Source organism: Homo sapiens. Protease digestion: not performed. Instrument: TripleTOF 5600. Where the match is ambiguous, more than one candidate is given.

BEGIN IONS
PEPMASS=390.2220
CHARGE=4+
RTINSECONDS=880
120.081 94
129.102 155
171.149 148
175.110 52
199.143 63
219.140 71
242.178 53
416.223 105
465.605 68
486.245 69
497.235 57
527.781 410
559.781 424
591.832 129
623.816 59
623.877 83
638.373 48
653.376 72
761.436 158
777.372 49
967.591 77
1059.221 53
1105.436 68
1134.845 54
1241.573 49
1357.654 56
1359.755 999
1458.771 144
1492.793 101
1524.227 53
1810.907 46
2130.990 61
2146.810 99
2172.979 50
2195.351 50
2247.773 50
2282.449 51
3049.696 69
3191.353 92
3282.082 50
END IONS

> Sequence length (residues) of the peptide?
It contains 13 residues.

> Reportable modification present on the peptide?
Yes, this peptide has oxidation on M7.

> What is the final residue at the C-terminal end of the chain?
Residue: arginine (R).

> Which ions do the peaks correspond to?
imm. F at 120.081, a2 at 171.149, b2 at 199.143, y10+++ at 416.223, y8++ at 486.245, y9-CH4SO++ at 527.781, y9++ at 559.781, y10++ at 623.816, y5 at 638.373, y11 at 1359.755, y12 at 1458.771

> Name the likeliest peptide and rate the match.
VVLKFEM(+15.99)GHVRAR
Probability correct: 0.99

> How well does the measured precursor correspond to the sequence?
The calculated m/z is 390.2225, so the error is -1.3 ppm.